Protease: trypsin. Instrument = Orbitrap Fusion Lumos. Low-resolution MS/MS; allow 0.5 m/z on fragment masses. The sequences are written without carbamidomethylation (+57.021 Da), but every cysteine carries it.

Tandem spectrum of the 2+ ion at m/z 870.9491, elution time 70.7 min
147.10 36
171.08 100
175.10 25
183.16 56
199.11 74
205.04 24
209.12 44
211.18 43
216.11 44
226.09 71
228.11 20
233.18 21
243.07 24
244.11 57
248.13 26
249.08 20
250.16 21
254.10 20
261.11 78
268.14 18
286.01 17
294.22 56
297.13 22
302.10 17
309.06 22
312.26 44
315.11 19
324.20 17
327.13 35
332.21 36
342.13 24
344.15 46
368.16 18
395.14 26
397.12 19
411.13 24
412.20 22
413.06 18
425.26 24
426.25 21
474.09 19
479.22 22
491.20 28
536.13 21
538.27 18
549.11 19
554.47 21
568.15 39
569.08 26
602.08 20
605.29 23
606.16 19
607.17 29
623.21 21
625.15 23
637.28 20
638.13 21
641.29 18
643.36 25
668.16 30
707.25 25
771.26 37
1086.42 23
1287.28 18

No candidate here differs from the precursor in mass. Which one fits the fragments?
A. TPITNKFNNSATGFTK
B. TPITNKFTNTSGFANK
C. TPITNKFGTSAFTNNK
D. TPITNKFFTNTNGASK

B
Matches among the b and y ions: 7 for A, 10 for B, 7 for C and 6 for D.

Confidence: 0.99
Labelled peaks: 147.10 -> y1, 261.11 -> y2, 332.21 -> y3, 479.22 -> y4, 623.21 -> y6, 1086.42 -> y10, 199.11 -> b2, 312.26 -> b3, 243.07 -> y2-H2O, 244.11 -> y2-NH3, 315.11 -> y3-NH3, 605.29 -> y6-H2O, 294.22 -> b3-H2O, 395.14 -> b4-H2O, 637.28 -> b6-H2O, 171.08 -> a2